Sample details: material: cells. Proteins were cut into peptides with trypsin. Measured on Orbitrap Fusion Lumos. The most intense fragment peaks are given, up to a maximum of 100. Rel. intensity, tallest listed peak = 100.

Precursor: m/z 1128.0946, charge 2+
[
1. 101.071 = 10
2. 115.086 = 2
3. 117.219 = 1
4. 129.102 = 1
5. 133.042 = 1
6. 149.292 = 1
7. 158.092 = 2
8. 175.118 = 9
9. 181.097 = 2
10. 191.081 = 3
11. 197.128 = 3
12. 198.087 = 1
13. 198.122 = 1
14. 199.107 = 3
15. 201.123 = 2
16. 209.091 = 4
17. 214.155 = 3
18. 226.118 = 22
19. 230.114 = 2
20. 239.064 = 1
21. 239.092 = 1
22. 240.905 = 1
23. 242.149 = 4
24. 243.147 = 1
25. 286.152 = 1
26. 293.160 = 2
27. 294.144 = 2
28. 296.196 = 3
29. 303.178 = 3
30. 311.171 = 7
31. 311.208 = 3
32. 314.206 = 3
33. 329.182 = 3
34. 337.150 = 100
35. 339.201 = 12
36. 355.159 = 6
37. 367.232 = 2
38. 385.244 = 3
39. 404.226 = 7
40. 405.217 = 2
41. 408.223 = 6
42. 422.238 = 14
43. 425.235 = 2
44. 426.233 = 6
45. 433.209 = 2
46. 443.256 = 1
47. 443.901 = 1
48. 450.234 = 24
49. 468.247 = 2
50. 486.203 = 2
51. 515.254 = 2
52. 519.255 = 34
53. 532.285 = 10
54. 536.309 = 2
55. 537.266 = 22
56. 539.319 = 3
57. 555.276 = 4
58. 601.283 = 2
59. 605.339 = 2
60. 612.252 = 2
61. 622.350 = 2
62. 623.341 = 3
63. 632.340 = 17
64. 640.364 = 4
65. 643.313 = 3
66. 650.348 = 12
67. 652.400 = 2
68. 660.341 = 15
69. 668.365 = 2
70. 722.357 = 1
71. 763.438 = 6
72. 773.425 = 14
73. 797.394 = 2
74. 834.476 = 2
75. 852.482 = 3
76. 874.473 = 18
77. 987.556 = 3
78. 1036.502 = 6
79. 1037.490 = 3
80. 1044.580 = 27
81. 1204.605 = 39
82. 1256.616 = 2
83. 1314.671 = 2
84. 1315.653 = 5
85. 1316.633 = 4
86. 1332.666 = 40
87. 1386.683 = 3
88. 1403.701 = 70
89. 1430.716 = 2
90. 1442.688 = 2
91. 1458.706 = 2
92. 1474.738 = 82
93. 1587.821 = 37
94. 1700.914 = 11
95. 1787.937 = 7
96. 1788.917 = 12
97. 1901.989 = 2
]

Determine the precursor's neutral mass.
2254.175 Da, from (m/z − 1.00728) × 2.

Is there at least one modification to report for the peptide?
Yes, the following: carbamidomethylation on C11.

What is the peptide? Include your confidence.
EPQLSLLAAQC[Carbamidomethyl]GLTLQQTQR
Confidence in the match: near certain

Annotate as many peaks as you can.
175.12 y1; 303.18 y2; 404.23 y3; 532.29 y4; 660.34 y5; 773.43 y6; 874.47 y7; 987.56 y8; 1044.58 y9; 1204.61 y10; 1332.67 y11; 1403.70 y12; 1474.74 y13; 1587.82 y14; 1700.91 y15; 1787.94 y16; 355.16 b3; 468.25 b4; 555.28 b5; 668.37 b6; 852.48 b8; 158.09 y1-17; 286.15 y2-17; 515.25 y4-17; 643.31 y5-17; 1314.67 y11-18; 1315.65 y11-17; 1386.68 y12-17; 209.09 b2-18; 337.15 b3-18; 450.23 b4-18; 537.27 b5-18; 650.35 b6-18; 763.44 b7-18; 834.48 b8-18; 199.11 a2; 640.36 a6; 198.12 PQ-28 internal; 201.12 LS internal; 214.16 QL-28 internal; 226.12 PQ internal; 230.11 QT internal; 242.15 QL internal; 296.20 LSL-18 internal; 311.17 QLS-18 internal; 314.21 LSL internal; 329.18 QLS internal; 339.20 PQL internal; 385.24 SLLA internal; 426.23 PQLS internal; 539.32 PQLSL internal; 652.40 PQLSLL internal; 101.07 Imm-Q; 133.04 Imm-C(cam)

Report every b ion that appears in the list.
b3, b4, b5, b6 and b8.

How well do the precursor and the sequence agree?
With a calculated m/z of 1128.0943, the error comes to +0.3 ppm.